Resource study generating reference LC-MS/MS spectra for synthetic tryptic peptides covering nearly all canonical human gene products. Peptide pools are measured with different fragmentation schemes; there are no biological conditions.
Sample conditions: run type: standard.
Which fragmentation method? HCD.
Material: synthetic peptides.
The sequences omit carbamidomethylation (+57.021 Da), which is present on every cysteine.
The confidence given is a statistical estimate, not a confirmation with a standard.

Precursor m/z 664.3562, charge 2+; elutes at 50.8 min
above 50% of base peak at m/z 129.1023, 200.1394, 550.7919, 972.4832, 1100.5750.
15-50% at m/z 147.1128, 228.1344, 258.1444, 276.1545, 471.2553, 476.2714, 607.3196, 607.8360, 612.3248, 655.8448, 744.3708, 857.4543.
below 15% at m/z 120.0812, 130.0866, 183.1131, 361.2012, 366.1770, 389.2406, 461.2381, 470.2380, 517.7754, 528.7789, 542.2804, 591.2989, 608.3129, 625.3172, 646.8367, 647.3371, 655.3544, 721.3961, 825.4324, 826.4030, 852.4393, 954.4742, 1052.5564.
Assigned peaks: a2+ = 200.1394; y1-H2O+ = 129.1023; y8+ = 972.4832; y9++ = 550.7919; y9+ = 1100.5750; p-NH3++ = 655.8448; y6+ = 744.3708; y7+ = 857.4543; y4+ = 476.2714; y1+ = 147.1128; b4+ = 471.2553; b2+ = 228.1344; y2+ = 276.1545; y2-H2O+ = 258.1444; y8-H2O+ = 954.4742; b8++ = 470.2380; b10++ = 591.2989; y1-NH3+ = 130.0866; p-H2O++ = 655.3544; b6+ = 721.3961; y3+ = 389.2406; b9+ = 1052.5564; y9-NH3++ = 542.2804; b7+ = 852.4393; b9-H2O++ = 517.7754; int. DIH = 366.1770; b8-H2O++ = 461.2381; b6++ = 361.2012
Call: NLKDIHMSLEK [99%]
Modifications: none
Calculated monoisotopic mass: 1326.6966 Da
Error: +1.0 ppm
Bonds covered: 9 of 10
Neutral mass: 1326.698 Da